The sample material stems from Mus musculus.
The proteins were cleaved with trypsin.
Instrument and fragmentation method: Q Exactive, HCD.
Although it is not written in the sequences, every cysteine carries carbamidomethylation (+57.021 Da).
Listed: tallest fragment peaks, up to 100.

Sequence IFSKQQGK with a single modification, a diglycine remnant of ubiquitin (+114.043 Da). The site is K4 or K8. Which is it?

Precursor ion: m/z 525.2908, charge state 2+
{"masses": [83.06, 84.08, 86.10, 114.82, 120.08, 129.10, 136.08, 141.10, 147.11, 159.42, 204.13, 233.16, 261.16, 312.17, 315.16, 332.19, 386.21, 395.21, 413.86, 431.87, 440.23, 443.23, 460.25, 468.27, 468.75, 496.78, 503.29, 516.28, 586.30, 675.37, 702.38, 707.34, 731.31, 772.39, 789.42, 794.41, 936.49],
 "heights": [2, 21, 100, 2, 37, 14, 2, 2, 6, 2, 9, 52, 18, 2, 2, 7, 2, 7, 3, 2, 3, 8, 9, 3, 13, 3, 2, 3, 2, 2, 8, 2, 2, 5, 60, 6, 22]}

The site that agrees with y2 at 204.13, y3 at 332.19 and y4 at 460.25 is K4 and not K8. The modification is placed on K4, which gives IFSK[+114.0429]QQGK.

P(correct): 99%
Identified fragments: 86.10: imm. L/I; 789.42: y6; 233.16: a2; 120.08: imm. F; 936.49: y7; 84.08: imm. K-NH3; 261.16: b2; 129.10: y1-H2O; 468.75: y7 2+; 204.13: y2; 460.25: y4; 443.23: y4-NH3; 702.38: y5; 395.21: y6 2+; 332.19: y3; 147.11: y1; 772.39: y6-NH3; 516.28: parent-H2O 2+; 315.16: y3-NH3; 586.30: int SK[+114.0429]QQ; 386.21: y6-H2O 2+